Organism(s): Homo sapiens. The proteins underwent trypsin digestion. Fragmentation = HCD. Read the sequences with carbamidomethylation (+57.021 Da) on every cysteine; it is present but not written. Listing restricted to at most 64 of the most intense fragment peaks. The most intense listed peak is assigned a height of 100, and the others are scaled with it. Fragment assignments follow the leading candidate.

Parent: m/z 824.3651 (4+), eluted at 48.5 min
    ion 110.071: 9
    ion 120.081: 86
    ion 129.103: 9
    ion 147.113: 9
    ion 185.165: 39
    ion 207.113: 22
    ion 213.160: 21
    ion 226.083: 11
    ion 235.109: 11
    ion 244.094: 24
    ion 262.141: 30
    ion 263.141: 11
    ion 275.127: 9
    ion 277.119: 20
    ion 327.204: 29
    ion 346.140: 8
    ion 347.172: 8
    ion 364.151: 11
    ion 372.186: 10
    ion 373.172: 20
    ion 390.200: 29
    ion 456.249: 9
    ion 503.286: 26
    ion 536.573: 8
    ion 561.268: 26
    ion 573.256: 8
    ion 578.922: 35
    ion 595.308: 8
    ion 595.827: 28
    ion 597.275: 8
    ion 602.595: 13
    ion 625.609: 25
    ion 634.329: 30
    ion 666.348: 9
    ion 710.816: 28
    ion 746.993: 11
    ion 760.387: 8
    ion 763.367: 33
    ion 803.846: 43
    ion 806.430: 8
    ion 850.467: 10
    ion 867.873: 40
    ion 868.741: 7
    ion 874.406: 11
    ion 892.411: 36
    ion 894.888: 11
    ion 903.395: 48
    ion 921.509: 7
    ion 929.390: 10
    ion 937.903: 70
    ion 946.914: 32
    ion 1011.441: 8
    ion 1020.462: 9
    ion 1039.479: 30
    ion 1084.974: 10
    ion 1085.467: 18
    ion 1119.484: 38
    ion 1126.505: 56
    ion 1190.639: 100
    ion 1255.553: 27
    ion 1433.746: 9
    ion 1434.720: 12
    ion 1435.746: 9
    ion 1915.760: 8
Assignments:
  110.07 immonium H
  120.08 immonium F
  129.10 y1-H2O+
  147.11 y1+
  207.11 int. SF-CO
  235.11 int. SF
  244.09 int. QD
  262.14 y2+
  275.13 b2+
  277.12 int. FE
  346.14 int. SFE-H2O
  364.15 int. SFE
  372.19 y3-H2O+
  373.17 y3-NH3+
  390.20 y3+
  503.29 y4+
  578.92 b16+++
  602.60 b17+++
  634.33 y5+
  710.82 b13++
  763.37 y6+
  803.85 b15++
  867.87 b16++
  874.41 y7-H2O+
  892.41 y7+
  894.89 b17-NH3++
  903.40 b17++
  929.39 y16-NH3++
  937.90 y16++
  946.91 b18++
  1011.44 b19-H2O++
  1020.46 b19++
  1039.48 y8+
  1084.97 b20++
  1085.47 b20++ isotope
  1119.48 b21-H2O++
  1126.51 y9+
  1255.55 y10+
Candidate sequences:
* HHSHANSQANHAQGEQASFESFEEMLQDK: confident
Precursor error: +4.0 ppm
Matched intensity: 69%
Bonds covered: 16 of 28
Protein match: Transport and Golgi organization protein 1 homolog (MIA3, Q5JRA6)
Order not shown by the fragments: S3-Q13, G14-E15